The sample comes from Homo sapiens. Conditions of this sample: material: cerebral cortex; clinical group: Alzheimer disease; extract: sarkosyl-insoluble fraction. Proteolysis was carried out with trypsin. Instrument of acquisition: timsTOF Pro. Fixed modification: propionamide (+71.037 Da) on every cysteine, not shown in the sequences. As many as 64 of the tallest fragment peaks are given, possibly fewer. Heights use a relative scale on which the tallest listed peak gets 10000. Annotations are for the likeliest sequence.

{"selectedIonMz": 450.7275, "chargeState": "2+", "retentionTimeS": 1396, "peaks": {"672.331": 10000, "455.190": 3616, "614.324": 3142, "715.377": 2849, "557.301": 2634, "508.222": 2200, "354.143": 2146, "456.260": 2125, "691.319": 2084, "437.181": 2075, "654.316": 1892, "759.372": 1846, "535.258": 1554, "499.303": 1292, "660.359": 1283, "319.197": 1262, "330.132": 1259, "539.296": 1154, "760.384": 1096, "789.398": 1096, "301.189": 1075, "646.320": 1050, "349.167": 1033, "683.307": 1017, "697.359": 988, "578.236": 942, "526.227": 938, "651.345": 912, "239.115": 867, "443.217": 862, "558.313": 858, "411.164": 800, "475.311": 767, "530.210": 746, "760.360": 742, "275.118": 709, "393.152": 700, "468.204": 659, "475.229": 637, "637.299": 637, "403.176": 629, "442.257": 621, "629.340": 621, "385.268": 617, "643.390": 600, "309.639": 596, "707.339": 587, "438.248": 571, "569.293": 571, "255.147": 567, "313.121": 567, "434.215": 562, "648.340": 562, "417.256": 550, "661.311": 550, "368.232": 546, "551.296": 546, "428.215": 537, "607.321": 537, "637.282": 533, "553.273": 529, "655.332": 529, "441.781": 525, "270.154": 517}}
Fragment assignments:
y5-H2O++: 270.154
y3-H2O: 301.189
y3: 319.197
int(DTH): 354.143
y4-H2O: 438.248
int(DTHT): 455.190
y4: 456.260
y5-H2O: 539.296
y5: 557.301
y6-H2O: 654.316
y6: 672.331
b6: 683.307
Interpretation: DIDTHTAK
Est. probability: 99%
Chemical formula: C37H61N11O15
Precursor mass error: +6.2 ppm
Explained intensity: 36%
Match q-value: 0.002
Taxon: Homo sapiens
Peptide ends: one end was not made by the enzyme
Order not shown by the fragments: D1-I2, A7-K8